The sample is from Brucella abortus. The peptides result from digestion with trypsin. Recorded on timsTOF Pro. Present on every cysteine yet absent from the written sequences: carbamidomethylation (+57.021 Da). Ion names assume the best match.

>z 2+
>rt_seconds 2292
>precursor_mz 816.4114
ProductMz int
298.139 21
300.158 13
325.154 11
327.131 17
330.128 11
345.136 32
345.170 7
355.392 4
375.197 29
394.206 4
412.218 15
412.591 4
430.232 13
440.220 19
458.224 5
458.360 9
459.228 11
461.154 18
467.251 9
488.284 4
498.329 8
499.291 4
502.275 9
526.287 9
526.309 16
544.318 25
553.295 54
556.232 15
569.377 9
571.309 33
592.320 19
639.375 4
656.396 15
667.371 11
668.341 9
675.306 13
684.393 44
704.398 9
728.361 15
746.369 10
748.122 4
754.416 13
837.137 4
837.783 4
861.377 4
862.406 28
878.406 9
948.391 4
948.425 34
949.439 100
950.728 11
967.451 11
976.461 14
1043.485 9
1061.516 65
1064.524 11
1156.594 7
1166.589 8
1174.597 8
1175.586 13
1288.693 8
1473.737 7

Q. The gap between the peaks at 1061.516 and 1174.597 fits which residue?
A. Observed difference: 113.081. Matching residue: leucine or isoleucine (L/I). Residue mass: 113.084.

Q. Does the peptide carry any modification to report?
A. The answer is no.

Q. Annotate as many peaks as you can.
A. {"y9": 1061.52, "b6-H2O": 553.30, "b7": 684.39, "y8": 948.43, "b6": 571.31, "b4": 345.14, "y3": 375.20, "b5-H2O": 440.22, "int(SDEE)": 461.15, "b4-H2O": 327.13, "a7": 656.40, "y6-H2O": 728.36, "int(ADI)": 300.16, "a5": 430.23, "y6": 746.37, "y10": 1174.60, "y13": 1473.74, "y10-H2O": 1156.59, "b5": 458.22, "y4": 488.28}

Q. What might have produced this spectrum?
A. GTADILISDEELAER
ID confidence: 99%

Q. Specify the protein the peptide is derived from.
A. Dehydratase, IlvD/Edd family (BruAb2_0293, Q579F7), residues 531 to 545.

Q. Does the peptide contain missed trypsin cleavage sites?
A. No missed cleavages.